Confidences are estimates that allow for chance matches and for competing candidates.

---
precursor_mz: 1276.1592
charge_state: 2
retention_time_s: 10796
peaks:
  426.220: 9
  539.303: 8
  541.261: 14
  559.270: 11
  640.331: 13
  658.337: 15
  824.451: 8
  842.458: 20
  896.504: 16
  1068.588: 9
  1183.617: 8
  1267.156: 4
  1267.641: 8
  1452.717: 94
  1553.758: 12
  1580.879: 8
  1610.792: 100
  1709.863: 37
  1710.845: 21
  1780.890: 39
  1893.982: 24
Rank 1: ESQTLVLAVGTPGDDATPFIIHNR
Confidence: secure, 99%
Modified residues: none
Chemical formula: C112H179N31O37
Calculated mass: 2550.3078 Da
Precursor error: -1.6 ppm
Matched intensity: 94%
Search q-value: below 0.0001
Protein match: Arginine N-succinyltransferase (astA-I, Q88EI3)
Location: 270-293
Organism: Pseudomonas putida
Order not fixed by the main ion series: E1-L5, P12-D14, A16-T17, P18-I20, H22-R24
Interpreted peaks: y3 (426.220); y4 (539.303); y7 (896.504); y9 (1068.588); y10 (1183.617); y13 (1452.717); y14 (1553.758); y15 (1610.792); y16 (1709.863); y17 (1780.890); y18 (1893.982); b5 (559.270); b6 (658.337); b8 (842.458); b5-18 (541.261); b6-18 (640.331); b8-18 (824.451); precursor-18^2 (1267.156); precursor-17^2 (1267.641)

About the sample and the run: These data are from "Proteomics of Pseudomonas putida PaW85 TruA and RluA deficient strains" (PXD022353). The sample comes from Pseudomonas putida KT2440. Experimental condition: strain: PaW85 (KT2440 isogenic); material: whole cells; genotype: wild type; medium: M9 glucose + casamino acids; time: mid-log phase. The protease used was trypsin. Measured on LTQ Orbitrap XL.